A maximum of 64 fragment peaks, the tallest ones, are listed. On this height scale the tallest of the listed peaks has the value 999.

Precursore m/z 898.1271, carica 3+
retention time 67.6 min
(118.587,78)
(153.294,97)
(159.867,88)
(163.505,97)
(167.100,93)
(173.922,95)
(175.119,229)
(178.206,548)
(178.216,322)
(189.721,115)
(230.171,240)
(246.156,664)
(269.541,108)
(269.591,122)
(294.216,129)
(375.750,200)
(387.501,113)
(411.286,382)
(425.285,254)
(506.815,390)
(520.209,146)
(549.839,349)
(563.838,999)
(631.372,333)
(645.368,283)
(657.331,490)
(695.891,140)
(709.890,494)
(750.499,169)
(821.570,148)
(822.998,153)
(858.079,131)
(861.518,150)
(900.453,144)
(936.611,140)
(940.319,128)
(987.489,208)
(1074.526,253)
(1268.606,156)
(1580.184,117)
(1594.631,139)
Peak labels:
563.838  b(5)++
246.156  y(2)
709.890  b(7)++
657.331  y(7)
506.815  b(4)++
645.368  b(6)++
425.285  b(3)++
1074.526  y(12)
230.171  cleaved tag
175.119  y(1)
987.489  y(11)
375.750  b(2)++
750.499  b(2)
821.570  a(3)
900.453  y(10)
294.216  b(1)++
Possible identities:
- [TMT6plex]-K[TMT6plex]YVYNYEAESSSGVPGAADAR [99%]
Modified residues: a TMT 6/10/11-plex tag on the N-terminus and a TMT 6/10/11-plex tag on K1
Elemental formula: C113[13C]8H184N28[15N]2O39
Matched intensity: 55%
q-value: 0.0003
From protein: Vitellogenin domain-containing protein (APOB, A0ABI7X5H2)
Residues: 46-66
Organism: Felis catus
Order not fixed by the main ion series: A8-E9, S12-V14, P15-D19

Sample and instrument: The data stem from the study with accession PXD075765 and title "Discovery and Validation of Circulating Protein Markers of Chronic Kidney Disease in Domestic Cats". The sample originates from Felis catus. The protease here was trypsin. The peptides were measured on Orbitrap Fusion Lumos.